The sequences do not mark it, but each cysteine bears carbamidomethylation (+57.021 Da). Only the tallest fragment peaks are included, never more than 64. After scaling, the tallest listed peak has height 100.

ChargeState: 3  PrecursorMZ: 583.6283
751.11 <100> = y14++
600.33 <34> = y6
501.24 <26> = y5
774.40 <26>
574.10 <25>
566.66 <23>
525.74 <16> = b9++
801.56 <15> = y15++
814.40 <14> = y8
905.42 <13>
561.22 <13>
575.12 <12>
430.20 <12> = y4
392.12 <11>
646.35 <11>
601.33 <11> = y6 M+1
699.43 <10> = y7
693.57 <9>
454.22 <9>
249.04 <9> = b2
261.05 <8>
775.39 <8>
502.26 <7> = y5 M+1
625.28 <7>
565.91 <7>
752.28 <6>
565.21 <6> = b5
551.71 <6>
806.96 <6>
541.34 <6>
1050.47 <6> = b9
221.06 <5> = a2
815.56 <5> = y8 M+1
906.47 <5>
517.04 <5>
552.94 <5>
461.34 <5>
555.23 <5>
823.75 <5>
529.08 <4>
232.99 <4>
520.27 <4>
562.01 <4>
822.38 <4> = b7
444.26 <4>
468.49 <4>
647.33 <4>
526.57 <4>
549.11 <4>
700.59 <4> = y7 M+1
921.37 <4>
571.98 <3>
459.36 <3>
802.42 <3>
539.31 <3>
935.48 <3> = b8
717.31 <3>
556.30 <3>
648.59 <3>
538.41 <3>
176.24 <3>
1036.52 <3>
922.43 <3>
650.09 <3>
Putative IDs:
* FTNSN[+0.9840]KEIDVVAPGEK | 50%
* FTN[+0.9840]SNKEIDVVAPGEK | 45%
Species: Thermaerobacillus caldiproteolyticus
Precursor neutral mass: 1747.863 Da

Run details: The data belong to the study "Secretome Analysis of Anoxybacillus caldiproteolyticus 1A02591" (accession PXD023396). Material from Thermaerobacillus caldiproteolyticus was analysed. The sample: strain: 1A02591; material: culture supernatant (secretome); medium: casein medium (0.3% casein, 0.2% yeast extract, artificial seawater, pH 7.5); time: 12 h growth at 55°C; extract: TCA/acetone precipitated proteins, trypsin digest; genome: JAEILW000000000. The peptides come from proteins digested with trypsin. Recorded with CID fragmentation (instrument: LTQ Orbitrap Elite). Fragments were measured at unit resolution, so match them within 0.5 m/z.